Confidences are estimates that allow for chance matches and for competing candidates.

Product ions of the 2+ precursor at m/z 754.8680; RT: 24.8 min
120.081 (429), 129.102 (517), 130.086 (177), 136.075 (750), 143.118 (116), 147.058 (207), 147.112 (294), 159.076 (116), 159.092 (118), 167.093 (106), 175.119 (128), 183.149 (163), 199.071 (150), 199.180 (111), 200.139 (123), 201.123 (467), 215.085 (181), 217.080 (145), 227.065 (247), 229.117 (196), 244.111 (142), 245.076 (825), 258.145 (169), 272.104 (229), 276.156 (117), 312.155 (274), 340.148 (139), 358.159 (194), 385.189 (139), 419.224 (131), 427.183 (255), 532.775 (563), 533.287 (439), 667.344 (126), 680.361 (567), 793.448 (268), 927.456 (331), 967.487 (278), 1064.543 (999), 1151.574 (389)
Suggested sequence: EDISPC(+71.04)IFGSIEK, strong
Theoretical neutral mass: 1507.7228 Da
Intensity explained: 72%
Cleavages seen: 9 of 12
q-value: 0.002
Measured neutral mass: 1507.721 Da
Peak identities:
120.081 429 imm. F
129.102 517 y1-H2O
130.086 177 y1-NH3
136.075 750 unassigned
143.118 116 unassigned
147.058 207 unassigned
147.112 294 y1
159.076 116 unassigned
159.092 118 unassigned
167.093 106 unassigned
175.119 128 unassigned
183.149 163 unassigned
199.071 150 unassigned
199.180 111 unassigned
200.139 123 unassigned
201.123 467 int IS
215.085 181 unassigned
217.080 145 a2
227.065 247 b2-H2O
229.117 196 int DI
244.111 142 int PC(+71.04)-CO
245.076 825 b2
258.145 169 y2-H2O
272.104 229 int PC(+71.04)
276.156 117 y2
312.155 274 unassigned
340.148 139 b3-H2O
358.159 194 b3
385.189 139 int PC(+71.04)I
419.224 131 unassigned
427.183 255 b4-H2O
532.775 563 y9++
533.287 439 y5
667.344 126 unassigned
680.361 567 y6
793.448 268 y7
927.456 331 unassigned
967.487 278 y8
1064.543 999 y9
1151.574 389 y10

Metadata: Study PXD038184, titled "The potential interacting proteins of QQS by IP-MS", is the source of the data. Sample from Arabidopsis thaliana. The study looks for proteins that interact with QQS during Arabidopsis pollen development. Anther proteins from wild type and from plants overexpressing tagged QQS (35S:QQS-Flag or 35S:QQS-GFP) at flower stages 12-15 were immunoprecipitated with anti-Flag or GFP-Trap beads and analysed by mass spectrometry. Sample conditions: material: anthers; time: flower stage 12-15; extract: immunoprecipitate. The peptides result from digestion with trypsin. Acquisition: HCD on LTQ.